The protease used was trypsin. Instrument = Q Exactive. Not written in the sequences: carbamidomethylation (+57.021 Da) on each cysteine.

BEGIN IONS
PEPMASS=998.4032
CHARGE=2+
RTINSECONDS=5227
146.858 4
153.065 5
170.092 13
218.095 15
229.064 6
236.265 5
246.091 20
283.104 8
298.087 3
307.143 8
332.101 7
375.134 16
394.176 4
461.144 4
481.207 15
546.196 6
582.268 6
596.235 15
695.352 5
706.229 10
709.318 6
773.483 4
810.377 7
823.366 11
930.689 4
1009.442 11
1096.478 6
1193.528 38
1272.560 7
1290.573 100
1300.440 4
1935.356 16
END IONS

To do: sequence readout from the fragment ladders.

Precursor m/z 998.4032, charge 2+, neutral mass 1994.792 Da.

y series from the C-terminal end, starting value H2O + H+ (19.018):
y2 307.143: +288.125 = tentatively C(+57.02) + K, order unknown
y3 394.176: +87.033 = S
y4 481.207: +87.031 = S
y5 596.235: +115.028 = D
y6 709.318: +113.083 = L/I
y7 823.366: +114.048 = N
y8 1009.442: +186.076 = W
y9 1096.478: +87.036 = S
y10 1193.528: +97.050 = P
y11 1290.573: +97.045 = P
The gap from the last y ion to the whole peptide (MH+) is 705.23, which corresponds to an unread stretch

Reading from the N-terminal end, the b series starts at a proton (1.007):
b2 246.091: +245.084 = tentatively M + N, order unknown
b3 375.134: +129.043 = E
b5 546.196: +171.062 = tentatively G + N, order unknown
b6 706.229: +160.033 = C(+57.02)

So far the sequence reads [245.084]E[171.062]CPPSWNLDSS[288.125], with masses in place of the unread parts. Read L as L or I.

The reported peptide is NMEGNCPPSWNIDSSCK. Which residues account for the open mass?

- NM: calculated 245.083, observed 245.084
- GN: calculated 171.064, observed 171.062
- C(cam)K: calculated 288.126, observed 288.125
Its calculated mass is 1994.792 Da, and the precursor gives 1994.792.

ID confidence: confident
Ions assigned: 218.095 (a2) | 229.064 (b2-NH3) | 246.091 (b2) | 307.143 (y2) | 332.101 (internal GNC) | 375.134 (b3) | 394.176 (y3) | 461.144 (internal EGNC) | 481.207 (y4) | 546.196 (b5) | 582.268 (internal PPSWN) | 596.235 (y5) | 695.352 (internal PPSWNI) | 706.229 (b6) | 709.318 (y6) | 823.366 (y7) | 1009.442 (y8) | 1096.478 (y9) | 1193.528 (y10) | 1272.560 (y11-H2O) | 1290.573 (y11)